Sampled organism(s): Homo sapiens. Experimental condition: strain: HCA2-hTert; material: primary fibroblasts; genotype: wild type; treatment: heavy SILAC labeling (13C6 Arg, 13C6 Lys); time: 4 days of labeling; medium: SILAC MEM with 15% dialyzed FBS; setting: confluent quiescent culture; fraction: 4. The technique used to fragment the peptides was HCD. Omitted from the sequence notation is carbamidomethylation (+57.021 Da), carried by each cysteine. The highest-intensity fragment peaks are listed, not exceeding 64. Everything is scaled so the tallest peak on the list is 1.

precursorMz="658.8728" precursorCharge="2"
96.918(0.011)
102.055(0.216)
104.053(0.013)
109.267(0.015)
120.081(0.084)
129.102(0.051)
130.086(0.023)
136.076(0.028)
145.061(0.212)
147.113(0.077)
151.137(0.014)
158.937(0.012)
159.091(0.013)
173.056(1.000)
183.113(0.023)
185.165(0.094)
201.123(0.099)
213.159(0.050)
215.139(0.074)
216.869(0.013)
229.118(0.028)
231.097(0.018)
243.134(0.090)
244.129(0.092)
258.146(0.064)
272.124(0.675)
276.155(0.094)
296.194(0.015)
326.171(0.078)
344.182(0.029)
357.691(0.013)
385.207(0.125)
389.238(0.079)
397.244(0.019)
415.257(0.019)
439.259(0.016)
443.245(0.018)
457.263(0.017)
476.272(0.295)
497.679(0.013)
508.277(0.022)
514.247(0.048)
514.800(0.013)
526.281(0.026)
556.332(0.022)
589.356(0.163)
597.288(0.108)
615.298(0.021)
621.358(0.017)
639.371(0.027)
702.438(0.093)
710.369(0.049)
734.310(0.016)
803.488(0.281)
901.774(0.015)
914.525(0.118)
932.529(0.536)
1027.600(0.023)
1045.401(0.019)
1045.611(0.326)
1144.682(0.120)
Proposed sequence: [+43.0058]-EVIETLLSLEK [0.99]
Chemical formula: C58H101N13O21
Theoretical neutral mass: 1315.7235 Da
Mass error: +5.7 ppm
Share of listed intensity explained: 92%
Cleavages seen: 10 of 10
Neutral mass: 1315.731 Da
Residues the ladder does not order: none
Peak annotations: imm. E (102.055); y(1)-H2O (129.102); y(1)-NH3 (130.086); a(1) (145.061); y(1) (147.113); b(1) (173.056); internal-LS-H2O (183.113); internal-VI-CO (185.165); internal-LS (201.123); internal-VI (213.159); internal-TL (215.139); internal-ET (231.097); internal-IE (243.134); a(2) (244.129); y(2)-H2O (258.146); b(2) (272.124); y(2) (276.155); internal-IET-H2O (326.171); internal-IET (344.182); b(3) (385.207); y(3) (389.238); internal-TLLS (415.257); internal-IETL (457.263); y(4) (476.272); b(4) (514.247); y(9)-NH3 2+ (514.800); y(5) (589.356); b(5)-H2O (597.288); b(5) (615.298); y(6) (702.438); b(6)-H2O (710.369); y(7) (803.488); y(8)-H2O (914.525); y(8) (932.529); y(9)-H2O (1027.600); y(9) (1045.611); y(10) (1144.682)